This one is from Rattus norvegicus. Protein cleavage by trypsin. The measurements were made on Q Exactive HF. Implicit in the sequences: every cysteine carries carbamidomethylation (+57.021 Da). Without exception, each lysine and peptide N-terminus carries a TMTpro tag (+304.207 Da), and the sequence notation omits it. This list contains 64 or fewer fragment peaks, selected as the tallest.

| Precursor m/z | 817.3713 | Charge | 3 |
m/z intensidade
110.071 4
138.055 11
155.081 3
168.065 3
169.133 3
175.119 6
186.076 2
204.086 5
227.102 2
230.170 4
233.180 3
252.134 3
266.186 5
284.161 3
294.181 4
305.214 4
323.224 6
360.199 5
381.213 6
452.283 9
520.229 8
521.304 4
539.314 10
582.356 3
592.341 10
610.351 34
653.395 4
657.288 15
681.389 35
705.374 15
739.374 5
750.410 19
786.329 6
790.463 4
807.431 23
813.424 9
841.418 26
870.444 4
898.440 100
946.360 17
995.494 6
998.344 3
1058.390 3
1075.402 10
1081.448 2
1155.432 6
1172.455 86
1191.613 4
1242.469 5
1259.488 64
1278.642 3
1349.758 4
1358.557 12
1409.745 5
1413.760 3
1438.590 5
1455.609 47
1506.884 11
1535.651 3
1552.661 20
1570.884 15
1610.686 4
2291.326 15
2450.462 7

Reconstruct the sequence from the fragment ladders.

The precursor m/z of 817.3713 at charge 3+ translates to a neutral mass of 2449.092 Da.

Stepping through the y ions from the C-terminus, beginning from water plus a proton (19.018):
y1 175.119: +156.101 = R
y3 360.199: +185.080 = possibly A + N, or G + Q (order not shown)
y4 520.229: +160.030 = C(+57.02)
y5 657.288: +137.059 = H
y6 786.329: +129.041 = E
y7 946.360: +160.031 = C(+57.02)
y8 1075.402: +129.042 = E
y9 1172.455: +97.053 = P
y10 1259.488: +87.033 = S
y11 1358.557: +99.069 = V
y12 1455.609: +97.052 = P
y13 1552.661: +97.052 = P
The gap from the last y ion to the whole peptide (MH+) is 897.44, which corresponds to residues left unassigned

Beginning at a proton (1.007), read the b ions from the N-terminus:
b1 452.283: +451.276 = F with the terminal +304.21
b2 539.314: +87.031 = S
b3 610.351: +71.037 = A
b4 681.389: +71.038 = A
b5 841.418: +160.029 = C(+57.02)
b6 898.440: +57.022 = G
b7 995.494: +97.054 = P
b9 1191.613: +196.119 = possibly P + V (order not shown)
b10 1278.642: +87.029 = S

From these steps alone: FSAACGPPVSPECEHC(185.080 Da)R.

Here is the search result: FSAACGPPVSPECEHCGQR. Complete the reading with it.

185.080 Da is GQ, whose residues add up to 185.080.
The whole peptide comes to 2449.090 Da, against 2449.092 measured.

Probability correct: 0.99
Fragment assignments: 175.119 = y1, 360.199 = y3, 520.229 = y4, 657.288 = y5, 786.329 = y6, 946.360 = y7, 1075.402 = y8, 1172.455 = y9, 1259.488 = y10, 1358.557 = y11, 1455.609 = y12, 1552.661 = y13, 452.283 = b1, 539.314 = b2, 610.351 = b3, 681.389 = b4, 841.418 = b5, 898.440 = b6, 995.494 = b7, 1191.613 = b9, 1278.642 = b10, 1155.432 = y9-NH3, 1242.469 = y10-NH3, 1438.590 = y12-NH3, 521.304 = b2-H2O, 592.341 = b3-H2O, 582.356 = a3, 653.395 = a4, 813.424 = a5, 870.444 = a6, 155.081 = int(GP), 227.102 = int(PE), 252.134 = int(GPP), 284.161 = int(PVS), 294.181 = int(PPV), 381.213 = int(PPVS), 110.071 = Imm-H, 305.214 = whole tag